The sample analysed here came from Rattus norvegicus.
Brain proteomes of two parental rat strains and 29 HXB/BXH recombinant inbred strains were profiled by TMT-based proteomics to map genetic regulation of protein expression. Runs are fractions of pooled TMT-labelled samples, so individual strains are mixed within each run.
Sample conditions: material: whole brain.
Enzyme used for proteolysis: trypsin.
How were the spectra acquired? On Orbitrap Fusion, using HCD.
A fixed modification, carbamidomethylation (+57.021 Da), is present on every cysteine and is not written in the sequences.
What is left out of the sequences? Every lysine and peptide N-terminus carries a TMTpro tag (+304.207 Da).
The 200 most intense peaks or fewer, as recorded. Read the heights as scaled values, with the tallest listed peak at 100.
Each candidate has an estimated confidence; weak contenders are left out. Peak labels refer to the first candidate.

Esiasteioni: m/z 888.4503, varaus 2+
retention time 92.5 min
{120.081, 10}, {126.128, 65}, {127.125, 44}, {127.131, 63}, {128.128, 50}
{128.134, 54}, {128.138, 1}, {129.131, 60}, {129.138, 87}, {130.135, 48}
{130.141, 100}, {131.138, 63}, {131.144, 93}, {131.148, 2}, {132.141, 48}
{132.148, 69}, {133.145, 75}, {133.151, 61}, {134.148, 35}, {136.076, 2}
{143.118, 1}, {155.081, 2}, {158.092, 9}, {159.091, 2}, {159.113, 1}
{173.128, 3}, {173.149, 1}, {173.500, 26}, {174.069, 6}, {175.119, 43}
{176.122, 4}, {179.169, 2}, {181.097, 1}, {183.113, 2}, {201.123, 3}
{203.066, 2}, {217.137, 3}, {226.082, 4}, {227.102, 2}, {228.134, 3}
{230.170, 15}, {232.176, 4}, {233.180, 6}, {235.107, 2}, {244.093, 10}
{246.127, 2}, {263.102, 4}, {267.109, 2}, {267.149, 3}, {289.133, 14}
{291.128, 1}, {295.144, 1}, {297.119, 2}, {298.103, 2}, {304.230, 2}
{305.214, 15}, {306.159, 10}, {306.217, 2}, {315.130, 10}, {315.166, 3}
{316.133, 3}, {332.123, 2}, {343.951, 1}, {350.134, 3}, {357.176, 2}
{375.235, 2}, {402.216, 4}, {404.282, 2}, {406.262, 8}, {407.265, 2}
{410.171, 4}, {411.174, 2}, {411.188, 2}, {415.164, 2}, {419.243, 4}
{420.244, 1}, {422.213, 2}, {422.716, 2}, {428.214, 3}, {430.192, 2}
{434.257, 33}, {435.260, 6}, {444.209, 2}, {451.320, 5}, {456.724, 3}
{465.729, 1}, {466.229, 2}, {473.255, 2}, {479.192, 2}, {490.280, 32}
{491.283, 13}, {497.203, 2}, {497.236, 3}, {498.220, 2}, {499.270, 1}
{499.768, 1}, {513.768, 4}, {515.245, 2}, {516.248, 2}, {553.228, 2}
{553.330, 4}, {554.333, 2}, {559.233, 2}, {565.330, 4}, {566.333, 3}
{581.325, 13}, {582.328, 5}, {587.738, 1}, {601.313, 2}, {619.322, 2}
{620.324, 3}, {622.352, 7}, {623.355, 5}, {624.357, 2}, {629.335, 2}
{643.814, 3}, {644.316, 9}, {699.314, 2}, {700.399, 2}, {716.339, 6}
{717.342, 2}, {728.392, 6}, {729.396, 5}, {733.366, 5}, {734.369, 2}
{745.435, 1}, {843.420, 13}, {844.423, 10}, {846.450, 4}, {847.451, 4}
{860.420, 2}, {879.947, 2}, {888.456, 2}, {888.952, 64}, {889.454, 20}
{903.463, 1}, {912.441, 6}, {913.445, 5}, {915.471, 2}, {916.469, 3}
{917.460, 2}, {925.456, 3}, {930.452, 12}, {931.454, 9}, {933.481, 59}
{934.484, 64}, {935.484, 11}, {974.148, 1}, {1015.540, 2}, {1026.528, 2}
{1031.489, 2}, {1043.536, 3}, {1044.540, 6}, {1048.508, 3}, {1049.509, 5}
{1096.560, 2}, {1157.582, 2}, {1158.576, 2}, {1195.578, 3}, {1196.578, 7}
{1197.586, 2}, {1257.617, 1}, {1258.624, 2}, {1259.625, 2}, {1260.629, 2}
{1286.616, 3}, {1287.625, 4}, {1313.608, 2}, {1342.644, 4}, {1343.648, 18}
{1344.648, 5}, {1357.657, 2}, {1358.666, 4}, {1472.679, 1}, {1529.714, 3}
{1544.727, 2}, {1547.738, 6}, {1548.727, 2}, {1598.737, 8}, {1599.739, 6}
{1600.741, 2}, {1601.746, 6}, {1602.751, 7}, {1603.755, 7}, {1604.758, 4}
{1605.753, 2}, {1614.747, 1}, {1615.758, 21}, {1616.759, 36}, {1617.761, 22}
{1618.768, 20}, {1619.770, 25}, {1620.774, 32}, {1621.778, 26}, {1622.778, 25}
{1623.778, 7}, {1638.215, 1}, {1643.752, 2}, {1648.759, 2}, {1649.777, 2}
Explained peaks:
immonium F	120.081
reporter	126.128
reporter	127.125
reporter	127.131
reporter	128.128
reporter	128.134
reporter	128.138
reporter	129.131
reporter	129.138
reporter	130.135
reporter	130.141
reporter	131.138
reporter	131.144
reporter	131.148
reporter	132.141
reporter	132.148
reporter	133.145
reporter	133.151
reporter	134.148
y1-NH3	158.092
SL-CO internal	173.128
y1	175.119
y1 isotope	176.122
SL-H2O internal	183.113
SL internal	201.123
DS internal	203.066
NE-H2O internal	226.082
LN internal	228.134
FD-CO internal	235.107
NE internal	244.093
FD internal	263.102
FF-CO internal	267.149
y2-NH3	289.133
FF internal	295.144
NEA-H2O internal	297.119
tag ion	305.214
y2	306.159
tag ion isotope	306.217
NEA internal	315.130
SLN internal	315.166
NEA internal isotope	316.133
FDS-H2O internal	332.123
FDS internal	350.134
LNE internal	357.176
y3-NH3	402.216
a1	406.262
a1 isotope	407.265
FFD internal	410.171
FFD internal isotope	411.174
y3	419.243
y3 isotope	420.244
LNEA internal	428.214
DSLN internal	430.192
b1	434.257
b1 isotope	435.260
SLNE internal	444.209
y4-NH3	473.255
y4	490.280
y4 isotope	491.283
FFDS internal	497.203
a2	553.330
a2 isotope	554.333
b2	581.325
b2 isotope	582.328
y5-H2O	601.313
y5	619.322
a3	700.399
y6-NH3	716.339
y6-NH3 isotope	717.342
b3	728.392
b3 isotope	729.396
y6	733.366
y6 isotope	734.369
b4	843.420
b4 isotope	844.423
y7	846.450
y7 isotope	847.451
precursor²⁺	888.456
b5-H2O	912.441
b5-H2O isotope	913.445
y8-H2O	915.471
b5	930.452
b5 isotope	931.454
y8	933.481
y8 isotope	934.484
y8 2nd isotope	935.484
a6	1015.540
y9-NH3	1031.489
b6	1043.536
y9	1048.508
b7	1157.582
b7 isotope	1158.576
y10	1195.578
a8	1258.624
a8 isotope	1259.625
a8 2nd isotope	1260.629
b8	1286.616
b8 isotope	1287.625
y11	1342.644
b9	1357.657
b9 isotope	1358.666
Suggested sequence: EFFDSLNEAIMR
Confidence in the match: high
Molecular formula: C73[13C]7H123N17[15N]2O24S
Theoretical neutral mass: 1774.8885 Da
Mass error: -1.4 ppm
Explained intensity: 73%
Bonds covered: 11 of 11
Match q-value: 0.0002
Measured neutral mass: 1774.886 Da
Order not fixed by the main ion series: none